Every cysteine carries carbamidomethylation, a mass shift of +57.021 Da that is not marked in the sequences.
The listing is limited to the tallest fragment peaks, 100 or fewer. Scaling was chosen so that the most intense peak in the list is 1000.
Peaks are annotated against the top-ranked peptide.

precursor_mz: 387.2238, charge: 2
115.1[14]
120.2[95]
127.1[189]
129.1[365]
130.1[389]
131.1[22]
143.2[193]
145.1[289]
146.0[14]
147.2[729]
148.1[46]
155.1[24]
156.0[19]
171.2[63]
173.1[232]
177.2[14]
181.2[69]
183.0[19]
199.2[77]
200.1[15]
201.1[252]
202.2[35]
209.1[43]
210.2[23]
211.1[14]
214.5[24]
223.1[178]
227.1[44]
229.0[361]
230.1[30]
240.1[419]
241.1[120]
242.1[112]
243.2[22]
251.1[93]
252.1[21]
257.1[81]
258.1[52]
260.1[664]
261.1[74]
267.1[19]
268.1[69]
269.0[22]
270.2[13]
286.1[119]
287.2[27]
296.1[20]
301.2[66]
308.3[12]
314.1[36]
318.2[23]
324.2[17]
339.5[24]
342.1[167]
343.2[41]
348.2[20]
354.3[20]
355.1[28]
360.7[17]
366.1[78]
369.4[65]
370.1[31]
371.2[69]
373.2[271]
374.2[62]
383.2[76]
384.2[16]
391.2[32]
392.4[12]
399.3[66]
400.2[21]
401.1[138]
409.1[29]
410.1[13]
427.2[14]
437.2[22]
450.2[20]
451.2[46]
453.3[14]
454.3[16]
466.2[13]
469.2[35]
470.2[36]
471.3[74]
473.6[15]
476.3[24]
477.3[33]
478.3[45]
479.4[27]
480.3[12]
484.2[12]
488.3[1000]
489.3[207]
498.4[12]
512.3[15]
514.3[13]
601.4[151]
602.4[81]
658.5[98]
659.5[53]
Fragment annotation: y1 +K (147.2), y2 +L (260.1), y3 +I (373.2), y4 +D (488.3), y5 +L (601.4), y6 +G (658.5), b2 +DG (173.1), b3 +L (286.1), b4 +D (401.1), y1-H2O (129.1), y4-H2O (470.2), b3-H2O (268.1), b4-H2O (383.2), a2 (145.1), y3 isotope (374.2), b4-H2O isotope (384.2), y4 isotope (489.3), y6 isotope (659.5)
Best candidate: DGLDILK
Assignment confidence: firm
Could also be: none found
Mods: none; Molecular formula: C34H60N8O12; Precursor error: -0.0 ppm; Share of listed intensity explained: 49%; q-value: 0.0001; From protein: Ribosome-recycling factor (frr, A9W4H6); Species: Methylorubrum extorquens

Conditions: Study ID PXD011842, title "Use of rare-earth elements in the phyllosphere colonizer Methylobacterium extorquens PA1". The sample material stems from Methylorubrum extorquens PA1. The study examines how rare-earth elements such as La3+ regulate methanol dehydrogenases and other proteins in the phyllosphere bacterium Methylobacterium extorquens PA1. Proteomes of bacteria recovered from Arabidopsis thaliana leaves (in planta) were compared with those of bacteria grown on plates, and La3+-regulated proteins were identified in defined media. The sample: strain: PA1; material: bacterial cells; setting: in planta (Arabidopsis thaliana phyllosphere). Enzyme used for proteolysis: trypsin. MS/MS on Orbitrap Fusion, fragmentation by HCD. The fragment scans are low resolution (about ±0.5 m/z).